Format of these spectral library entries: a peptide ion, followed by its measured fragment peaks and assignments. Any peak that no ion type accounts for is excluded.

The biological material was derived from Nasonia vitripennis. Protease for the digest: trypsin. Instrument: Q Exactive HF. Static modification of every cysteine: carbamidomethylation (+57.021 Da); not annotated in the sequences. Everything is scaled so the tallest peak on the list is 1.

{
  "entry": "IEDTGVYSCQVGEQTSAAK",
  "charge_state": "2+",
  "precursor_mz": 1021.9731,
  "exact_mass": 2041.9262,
  "x": [1428.640, 1265.577, 791.388, 1178.545, 1584.731, 615.299, 358.160, 605.327, 243.133, 477.264, 376.217, 373.170, 516.227, 587.302, 215.139, 1018.516, 258.144, 1527.712, 218.149, 1001.492, 597.286, 274.102, 1411.604, 459.209, 147.113, 778.362, 734.367, 289.187, 256.093, 217.082, 1247.571, 403.147, 498.221, 1410.637, 1685.761, 847.387, 773.381],
  "h": [1.00, 0.76, 0.71, 0.31, 0.21, 0.19, 0.15, 0.14, 0.14, 0.13, 0.13, 0.13, 0.12, 0.12, 0.12, 0.11, 0.11, 0.10, 0.09, 0.09, 0.09, 0.08, 0.08, 0.07, 0.07, 0.07, 0.07, 0.07, 0.06, 0.06, 0.05, 0.05, 0.05, 0.05, 0.05, 0.04, 0.04],
  "annotation": ["y13", "y12", "y8", "y11", "y15", "b6", "b3", "y6", "b2", "y5", "y4", "int(DTGV)", "b5", "a6", "a2", "y10", "int(TGV)", "y14", "y2", "y10-NH3", "b6-H2O", "int(DTG)", "y13-NH3", "b4", "y1", "b7", "y7", "y3", "int(DTG-H2O)", "int(DT)", "y12-H2O", "int(EDTG)", "b5-H2O", "y13-H2O", "y16", "b8-H2O", "y8-H2O"]
}
Confidence: 99%

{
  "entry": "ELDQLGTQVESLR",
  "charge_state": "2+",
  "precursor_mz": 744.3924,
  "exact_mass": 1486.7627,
  "x": [889.471, 1002.561, 215.138, 175.119, 340.149, 357.176, 1245.655, 832.447, 400.219, 468.204, 504.277, 603.342, 871.456, 375.233, 486.215, 225.122, 581.290, 731.398, 243.133, 288.201],
  "h": [1.00, 0.30, 0.23, 0.21, 0.17, 0.15, 0.15, 0.15, 0.14, 0.14, 0.14, 0.11, 0.11, 0.10, 0.10, 0.09, 0.09, 0.08, 0.07, 0.06],
  "annotation": ["y8", "y9", "a2", "y1", "b3-H2O", "int(LDQ)", "y11", "y7", "int(QLGT)", "b4-H2O", "y4", "y5", "y8-H2O", "y3", "b4", "b2-H2O", "b5-H2O", "y6", "b2", "y2"]
}
Confidence: 99%